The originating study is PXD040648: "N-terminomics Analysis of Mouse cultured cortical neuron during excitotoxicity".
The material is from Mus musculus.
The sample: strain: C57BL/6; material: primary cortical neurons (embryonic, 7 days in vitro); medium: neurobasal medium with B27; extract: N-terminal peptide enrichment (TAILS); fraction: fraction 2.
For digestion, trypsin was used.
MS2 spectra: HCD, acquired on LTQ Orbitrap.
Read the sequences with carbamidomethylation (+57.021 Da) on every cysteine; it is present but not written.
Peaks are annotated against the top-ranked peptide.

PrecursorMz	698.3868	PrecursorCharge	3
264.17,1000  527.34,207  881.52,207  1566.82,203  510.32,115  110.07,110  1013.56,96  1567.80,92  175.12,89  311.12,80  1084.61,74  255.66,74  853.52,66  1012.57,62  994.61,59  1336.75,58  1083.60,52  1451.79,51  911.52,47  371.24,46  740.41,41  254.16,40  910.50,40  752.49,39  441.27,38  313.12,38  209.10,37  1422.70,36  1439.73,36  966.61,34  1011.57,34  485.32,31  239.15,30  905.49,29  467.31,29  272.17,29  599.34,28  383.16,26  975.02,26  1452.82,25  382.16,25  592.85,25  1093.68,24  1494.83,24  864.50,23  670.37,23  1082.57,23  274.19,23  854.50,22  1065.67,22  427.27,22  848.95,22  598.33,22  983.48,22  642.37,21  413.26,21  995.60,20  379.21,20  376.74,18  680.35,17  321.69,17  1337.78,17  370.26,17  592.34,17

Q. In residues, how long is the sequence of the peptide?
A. The peptide has 18 residues.

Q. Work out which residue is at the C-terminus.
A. It is arginine (R).

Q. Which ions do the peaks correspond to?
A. 264.17 = y4²⁺; 527.34 = y4; 881.52 = b8; 1566.82 = b14; 510.32 = y4-NH3; 175.12 = y1; 255.66 = y4-NH3²⁺; 994.61 = b9; 1336.75 = b12; 1451.79 = b13; 254.16 = internal PR; 910.50 = b16²⁺; 752.49 = b7; 441.27 = b8²⁺; 966.61 = a9; 905.49 = y16²⁺; 975.02 = y17-NH3²⁺; 1093.68 = b10; 864.50 = b8-NH3; 274.19 = y2; 848.95 = y15²⁺; 642.37 = y5; 413.26 = y3-NH3; 379.21 = y6²⁺; 376.74 = b7²⁺; 321.69 = y5²⁺

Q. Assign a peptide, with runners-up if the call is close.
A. (me2)-VRILANGEIVQDDDPRVR - 90%

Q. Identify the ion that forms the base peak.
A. The peak at m/z 264.17 is the ion y4²⁺, which here means the last 4 residues (PRVR), charge 2+.